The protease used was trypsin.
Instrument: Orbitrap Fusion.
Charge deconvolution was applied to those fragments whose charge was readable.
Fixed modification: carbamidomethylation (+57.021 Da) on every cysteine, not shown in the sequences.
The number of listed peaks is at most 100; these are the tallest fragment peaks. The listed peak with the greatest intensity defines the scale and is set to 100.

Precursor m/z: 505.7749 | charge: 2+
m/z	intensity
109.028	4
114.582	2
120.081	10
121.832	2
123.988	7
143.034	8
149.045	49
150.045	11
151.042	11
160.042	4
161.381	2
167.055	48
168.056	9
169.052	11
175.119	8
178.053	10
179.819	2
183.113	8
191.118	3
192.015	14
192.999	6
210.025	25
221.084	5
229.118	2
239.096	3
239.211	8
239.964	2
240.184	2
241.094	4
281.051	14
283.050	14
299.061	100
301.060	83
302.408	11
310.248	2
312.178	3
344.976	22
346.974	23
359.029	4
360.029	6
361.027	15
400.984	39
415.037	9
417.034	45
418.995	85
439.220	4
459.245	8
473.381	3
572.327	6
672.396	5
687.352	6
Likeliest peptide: (-17.03)-QVLDLFHR (good)
Mods: cyclisation to pyroglutamate on the N-terminus
Chemical formula: C47H71N13O12
Monoisotopic mass: 1009.5345 Da
Bond coverage: 5 of 7
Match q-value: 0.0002
Stretches of unproven order: Q1-L3
Matched peaks:
175.12	y1+
312.18	y2+
459.25	y3+
572.33	y4+
687.35	y5+
439.22	b4+
183.11	a2+
120.08	imm. F